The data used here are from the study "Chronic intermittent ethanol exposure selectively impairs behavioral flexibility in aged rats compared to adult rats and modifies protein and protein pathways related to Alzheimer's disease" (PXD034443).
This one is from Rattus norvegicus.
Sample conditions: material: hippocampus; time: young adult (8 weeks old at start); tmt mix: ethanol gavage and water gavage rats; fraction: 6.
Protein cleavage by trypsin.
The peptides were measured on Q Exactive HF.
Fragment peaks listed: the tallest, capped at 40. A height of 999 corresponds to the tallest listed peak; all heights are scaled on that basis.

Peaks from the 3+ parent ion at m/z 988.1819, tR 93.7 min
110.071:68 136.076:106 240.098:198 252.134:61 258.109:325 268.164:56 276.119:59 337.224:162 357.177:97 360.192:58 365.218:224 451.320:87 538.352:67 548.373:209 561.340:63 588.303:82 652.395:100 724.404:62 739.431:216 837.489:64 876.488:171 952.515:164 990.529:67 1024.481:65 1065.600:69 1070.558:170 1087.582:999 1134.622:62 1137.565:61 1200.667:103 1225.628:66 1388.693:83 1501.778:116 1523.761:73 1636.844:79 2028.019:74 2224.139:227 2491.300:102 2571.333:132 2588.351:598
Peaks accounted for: 110.071 [Imm-H], 136.076 [Imm-Y], 252.134 [PPG internal], 258.109 [b3-H2O], 268.164 [PGL internal], 276.119 [b3], 357.177 [b4-H2O], 360.192 [PVY internal], 365.218 [PPGL internal], 451.320 [y1], 538.352 [y2], 561.340 [PPGLPV internal], 588.303 [PVYLD internal], 652.395 [y3], 739.431 [y4], 876.488 [y5], 990.529 [y6], 1070.558 [y7-NH3], 1087.582 [y7], 1200.667 [y8], 1523.761 [y10], 1636.844 [y11], 2028.019 [y14], 2491.300 [y19], 2571.333 [y20-NH3], 2588.351 [y20]
Best hit: SSTVPPGLPVYLDLC(+57.02)YIPNHSNSK(+304.21) (confidence 0.99)
Mods: carbamidomethylation on C15 and a TMTpro tag on K24; Formula: C127[13C]7H209N31[15N]2O40S; Calculated mass: 2961.5231 Da; Matched intensity: 72%; Backbone bonds with an ion: 14 of 23; Order taken from the database: S1-T3, P6-V10, Y11-D13, C15-Y16